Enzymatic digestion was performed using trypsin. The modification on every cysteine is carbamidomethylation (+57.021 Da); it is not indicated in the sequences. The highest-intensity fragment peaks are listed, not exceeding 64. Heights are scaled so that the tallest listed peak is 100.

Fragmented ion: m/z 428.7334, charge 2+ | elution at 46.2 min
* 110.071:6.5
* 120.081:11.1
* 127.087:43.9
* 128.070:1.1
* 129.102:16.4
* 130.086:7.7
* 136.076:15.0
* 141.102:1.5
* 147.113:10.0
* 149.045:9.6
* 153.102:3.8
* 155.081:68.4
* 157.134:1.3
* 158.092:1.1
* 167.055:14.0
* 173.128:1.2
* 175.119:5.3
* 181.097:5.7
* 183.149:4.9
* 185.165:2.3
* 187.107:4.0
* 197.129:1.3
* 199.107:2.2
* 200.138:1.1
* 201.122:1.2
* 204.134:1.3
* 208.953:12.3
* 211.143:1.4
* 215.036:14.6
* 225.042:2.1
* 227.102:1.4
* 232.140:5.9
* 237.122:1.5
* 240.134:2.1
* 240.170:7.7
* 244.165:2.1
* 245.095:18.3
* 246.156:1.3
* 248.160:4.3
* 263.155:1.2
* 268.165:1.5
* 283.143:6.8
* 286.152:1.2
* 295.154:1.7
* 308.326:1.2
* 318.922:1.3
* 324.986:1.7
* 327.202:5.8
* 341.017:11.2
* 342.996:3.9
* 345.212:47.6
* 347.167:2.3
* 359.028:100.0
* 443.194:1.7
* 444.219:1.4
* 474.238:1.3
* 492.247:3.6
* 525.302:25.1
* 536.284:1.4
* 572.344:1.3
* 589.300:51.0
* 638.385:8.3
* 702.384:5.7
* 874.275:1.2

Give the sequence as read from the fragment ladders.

The 2+ precursor at m/z 428.7334 corresponds to a neutral mass of 855.452 Da.

For the y series, read from the C-terminus and start from water plus a proton (19.018):
y1 147.113: +128.095 = K
y2 248.160: +101.047 = T
y3 345.212: +97.052 = P
y4 492.247: +147.035 = M(+15.99)
y5 589.300: +97.053 = P
y6 702.384: +113.084 = L/I
Last y -> MH+ (whole peptide): 154.08 = possibly G + P

b ions: N-terminus first, starting mass one proton (1.007):
b2 155.081: +154.074 = possibly G + P
b3 268.165: +113.084 = L/I

The steps fix (154.074 Da)LPM(+15.99)PTK, where a mass stands for residues that they leave open. Any L could be I.

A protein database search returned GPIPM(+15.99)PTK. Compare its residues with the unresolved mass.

GP accounts for the 154.074 gap (calc. 154.074).
The whole peptide comes to 855.452 Da, against 855.452 measured.

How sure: 99%
Peak labels: 147.113 [y1+] | 248.160 [y2+] | 345.212 [y3+] | 492.247 [y4+] | 589.300 [y5+] | 295.154 [y5++] | 702.384 [y6+] | 155.081 [b2+] | 268.165 [b3+] | 129.102 [y1-H2O+] | 130.086 [y1-NH3+] | 327.202 [y3-H2O+] | 474.238 [y4-H2O+] | 525.302 [y5-CH4SO+] | 263.155 [y5-CH4SO++] | 286.152 [y5-H2O++] | 638.385 [y6-CH4SO+] | 127.087 [a2+] | 240.170 [a3+] | 181.097 [internal PT-H2O] | 183.149 [internal PI-CO] | 199.107 [internal PT] | 211.143 [internal PI] | 245.095 [internal PM(+15.99)] | 443.194 [internal PM(+15.99)PT]